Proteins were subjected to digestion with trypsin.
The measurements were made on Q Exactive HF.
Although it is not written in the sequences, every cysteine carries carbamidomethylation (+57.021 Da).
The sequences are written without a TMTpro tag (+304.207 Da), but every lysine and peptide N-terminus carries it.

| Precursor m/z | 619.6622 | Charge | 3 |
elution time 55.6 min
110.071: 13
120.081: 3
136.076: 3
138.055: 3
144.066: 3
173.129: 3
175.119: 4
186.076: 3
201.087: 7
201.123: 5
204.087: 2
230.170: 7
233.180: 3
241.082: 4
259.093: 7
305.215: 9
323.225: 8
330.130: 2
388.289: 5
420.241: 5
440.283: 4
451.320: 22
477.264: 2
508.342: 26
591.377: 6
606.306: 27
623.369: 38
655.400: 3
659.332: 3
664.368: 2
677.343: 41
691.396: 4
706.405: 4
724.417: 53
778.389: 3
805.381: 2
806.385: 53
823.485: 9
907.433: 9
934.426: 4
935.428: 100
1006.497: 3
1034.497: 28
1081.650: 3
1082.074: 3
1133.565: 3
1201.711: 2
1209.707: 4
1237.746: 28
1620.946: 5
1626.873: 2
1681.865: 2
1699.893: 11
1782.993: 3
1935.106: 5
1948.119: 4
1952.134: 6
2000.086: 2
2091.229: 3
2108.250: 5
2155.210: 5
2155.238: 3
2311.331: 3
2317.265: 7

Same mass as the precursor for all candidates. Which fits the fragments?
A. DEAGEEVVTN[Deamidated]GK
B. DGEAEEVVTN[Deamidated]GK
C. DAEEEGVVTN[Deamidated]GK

B

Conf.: 99%
Labelled peaks:
b_6: 935.428
y_4: 724.417
b_5: 806.385
b_4: 677.343
y_3: 623.369
b_7: 1034.497
b_3: 606.306
y_2: 508.342
y_1: 451.320
y_5: 823.485
whole tag: 305.215
a_6: 907.433
internal-EE: 259.093
internal-EA: 201.087
b_1: 420.241
internal-VT: 201.123
y_4-H2O: 706.405
internal-EE-H2O: 241.082
a_7: 1006.497
a_5: 778.389
b_4-H2O: 659.332
b_8: 1133.565
internal-VT-CO: 173.129
b_2: 477.264
internal-EAE: 330.130